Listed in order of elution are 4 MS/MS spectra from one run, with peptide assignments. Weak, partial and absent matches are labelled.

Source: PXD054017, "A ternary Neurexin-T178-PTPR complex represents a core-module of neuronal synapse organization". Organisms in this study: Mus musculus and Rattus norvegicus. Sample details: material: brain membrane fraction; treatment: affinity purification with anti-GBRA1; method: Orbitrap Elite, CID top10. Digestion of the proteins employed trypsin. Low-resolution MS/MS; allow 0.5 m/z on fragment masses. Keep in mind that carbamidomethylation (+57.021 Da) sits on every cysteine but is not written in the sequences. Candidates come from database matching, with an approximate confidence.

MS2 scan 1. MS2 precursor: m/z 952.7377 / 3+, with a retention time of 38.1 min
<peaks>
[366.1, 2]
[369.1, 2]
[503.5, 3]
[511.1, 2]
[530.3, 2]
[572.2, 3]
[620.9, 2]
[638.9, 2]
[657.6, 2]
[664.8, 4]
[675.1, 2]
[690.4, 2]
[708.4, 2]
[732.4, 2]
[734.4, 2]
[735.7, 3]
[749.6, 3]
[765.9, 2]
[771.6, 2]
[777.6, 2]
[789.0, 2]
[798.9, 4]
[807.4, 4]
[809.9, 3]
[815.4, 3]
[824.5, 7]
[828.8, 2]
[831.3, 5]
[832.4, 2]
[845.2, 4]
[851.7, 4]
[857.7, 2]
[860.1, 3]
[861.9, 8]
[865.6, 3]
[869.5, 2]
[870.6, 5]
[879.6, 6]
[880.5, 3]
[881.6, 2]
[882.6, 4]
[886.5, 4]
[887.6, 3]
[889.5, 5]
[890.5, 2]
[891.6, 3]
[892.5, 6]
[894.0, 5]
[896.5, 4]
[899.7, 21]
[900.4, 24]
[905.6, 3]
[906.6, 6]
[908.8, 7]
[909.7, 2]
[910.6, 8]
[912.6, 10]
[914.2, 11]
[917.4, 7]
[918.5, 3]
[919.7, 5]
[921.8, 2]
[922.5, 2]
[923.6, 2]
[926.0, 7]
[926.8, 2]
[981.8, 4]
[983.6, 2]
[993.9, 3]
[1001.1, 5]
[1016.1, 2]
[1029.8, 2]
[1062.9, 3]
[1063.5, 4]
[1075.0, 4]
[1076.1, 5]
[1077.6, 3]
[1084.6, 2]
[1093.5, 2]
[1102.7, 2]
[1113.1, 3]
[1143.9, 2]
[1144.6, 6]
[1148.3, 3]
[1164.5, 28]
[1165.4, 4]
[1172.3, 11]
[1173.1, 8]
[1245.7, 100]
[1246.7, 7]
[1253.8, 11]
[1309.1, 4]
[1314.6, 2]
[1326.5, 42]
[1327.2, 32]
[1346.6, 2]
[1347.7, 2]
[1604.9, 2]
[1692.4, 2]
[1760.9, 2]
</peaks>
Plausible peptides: unknown

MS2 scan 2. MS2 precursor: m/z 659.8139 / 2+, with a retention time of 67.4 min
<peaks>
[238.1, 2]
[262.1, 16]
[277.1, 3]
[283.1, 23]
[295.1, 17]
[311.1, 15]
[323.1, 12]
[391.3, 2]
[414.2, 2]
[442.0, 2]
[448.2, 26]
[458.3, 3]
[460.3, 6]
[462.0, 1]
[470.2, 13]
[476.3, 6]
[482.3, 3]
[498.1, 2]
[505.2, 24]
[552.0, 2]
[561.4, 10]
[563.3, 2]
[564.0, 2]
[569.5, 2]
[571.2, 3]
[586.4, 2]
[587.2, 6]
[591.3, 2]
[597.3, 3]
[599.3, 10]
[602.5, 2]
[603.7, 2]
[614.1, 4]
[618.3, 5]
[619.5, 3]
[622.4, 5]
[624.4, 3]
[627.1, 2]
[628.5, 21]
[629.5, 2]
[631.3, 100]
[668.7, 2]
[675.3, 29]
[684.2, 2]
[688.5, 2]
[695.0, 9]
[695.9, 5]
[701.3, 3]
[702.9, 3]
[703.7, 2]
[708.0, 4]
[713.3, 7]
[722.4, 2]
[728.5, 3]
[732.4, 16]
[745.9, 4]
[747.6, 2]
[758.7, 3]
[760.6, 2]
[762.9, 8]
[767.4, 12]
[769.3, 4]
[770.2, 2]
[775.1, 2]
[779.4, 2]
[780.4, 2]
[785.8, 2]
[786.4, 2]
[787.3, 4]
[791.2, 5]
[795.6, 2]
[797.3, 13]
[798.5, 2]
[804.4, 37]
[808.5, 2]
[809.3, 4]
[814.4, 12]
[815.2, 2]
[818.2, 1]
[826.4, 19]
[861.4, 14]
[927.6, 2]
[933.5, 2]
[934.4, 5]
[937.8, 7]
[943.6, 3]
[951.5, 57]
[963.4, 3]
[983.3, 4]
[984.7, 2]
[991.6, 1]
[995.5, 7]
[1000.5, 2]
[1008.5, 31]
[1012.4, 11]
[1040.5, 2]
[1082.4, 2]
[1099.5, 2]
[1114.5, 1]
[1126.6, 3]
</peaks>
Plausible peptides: no reliable match

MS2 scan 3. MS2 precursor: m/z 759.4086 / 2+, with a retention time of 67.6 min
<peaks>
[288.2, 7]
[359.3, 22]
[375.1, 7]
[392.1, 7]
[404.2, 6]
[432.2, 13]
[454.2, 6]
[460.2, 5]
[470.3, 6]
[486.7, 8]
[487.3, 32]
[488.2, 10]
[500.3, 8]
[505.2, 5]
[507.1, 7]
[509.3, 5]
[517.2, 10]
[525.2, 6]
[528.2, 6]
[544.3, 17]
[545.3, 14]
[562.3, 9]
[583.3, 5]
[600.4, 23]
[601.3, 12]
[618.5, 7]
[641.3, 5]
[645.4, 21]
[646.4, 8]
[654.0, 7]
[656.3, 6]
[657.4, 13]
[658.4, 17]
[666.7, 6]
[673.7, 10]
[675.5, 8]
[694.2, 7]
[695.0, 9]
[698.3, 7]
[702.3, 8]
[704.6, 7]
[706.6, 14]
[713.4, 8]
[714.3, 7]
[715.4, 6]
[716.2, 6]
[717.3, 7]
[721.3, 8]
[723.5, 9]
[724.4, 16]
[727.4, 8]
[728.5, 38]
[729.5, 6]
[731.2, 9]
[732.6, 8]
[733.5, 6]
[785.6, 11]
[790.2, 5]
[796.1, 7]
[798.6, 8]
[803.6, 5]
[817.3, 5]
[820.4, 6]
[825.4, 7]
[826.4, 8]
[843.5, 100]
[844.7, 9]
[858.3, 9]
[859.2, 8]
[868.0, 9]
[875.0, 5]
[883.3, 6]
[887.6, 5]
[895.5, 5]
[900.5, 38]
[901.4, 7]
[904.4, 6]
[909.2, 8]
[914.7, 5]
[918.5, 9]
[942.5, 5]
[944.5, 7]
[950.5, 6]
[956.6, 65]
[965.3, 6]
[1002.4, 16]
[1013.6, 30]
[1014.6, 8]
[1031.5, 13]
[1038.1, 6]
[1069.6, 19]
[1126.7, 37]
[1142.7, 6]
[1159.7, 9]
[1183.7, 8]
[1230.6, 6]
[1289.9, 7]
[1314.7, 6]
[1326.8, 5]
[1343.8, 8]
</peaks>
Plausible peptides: {"GCSVLTLQSVNALR": 0.70, "GCSVTLLQSVNALR": 0.05, "none of these": 0.25}
The peaks leave doubt about the order of one residue pair.
Identified fragments, taking the likeliest candidate: {"288.2": "y2+", "359.3": "y3+", "404.2": "b4+", "517.2": "b5+", "600.4": "b6-H2O+", "601.3": "b6-H2O+ isotope", "641.3": "y6-H2O+", "713.4": "b7-H2O+", "731.2": "b7+ or y13++", "900.5": "y8+", "901.4": "y8+ isotope", "918.5": "a9+", "1159.7": "b11+", "1230.6": "b12+", "1343.8": "b13+"}

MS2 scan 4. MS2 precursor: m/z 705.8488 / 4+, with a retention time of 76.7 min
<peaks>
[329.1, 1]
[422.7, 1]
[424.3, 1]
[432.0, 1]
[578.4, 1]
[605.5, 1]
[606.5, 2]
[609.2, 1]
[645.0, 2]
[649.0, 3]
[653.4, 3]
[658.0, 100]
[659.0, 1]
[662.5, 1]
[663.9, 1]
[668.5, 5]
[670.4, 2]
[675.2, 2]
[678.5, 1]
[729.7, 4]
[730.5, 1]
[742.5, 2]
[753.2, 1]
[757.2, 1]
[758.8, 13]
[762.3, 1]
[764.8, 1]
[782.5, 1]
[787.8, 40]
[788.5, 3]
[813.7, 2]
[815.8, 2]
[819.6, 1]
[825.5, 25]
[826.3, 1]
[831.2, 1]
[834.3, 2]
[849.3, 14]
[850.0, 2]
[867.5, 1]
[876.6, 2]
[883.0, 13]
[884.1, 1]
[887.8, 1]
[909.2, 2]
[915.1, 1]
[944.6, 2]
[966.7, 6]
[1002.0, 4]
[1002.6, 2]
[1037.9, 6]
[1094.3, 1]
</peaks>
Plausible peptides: {"SSTAISSIAADGEFLHELEEKMEVAR": 0.98}
Precursor mass error: +0.5 ppm | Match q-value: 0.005
Identified fragments: {"645.0": "y16+++", "668.5": "y17+++", "742.5": "y12++", "758.8": "y20+++", "787.8": "y21+++", "825.5": "y22+++", "849.3": "y23+++", "883.0": "y24+++ or b25+++", "909.2": "y15++", "966.7": "y16++", "1002.0": "y17++", "1037.9": "y18++"}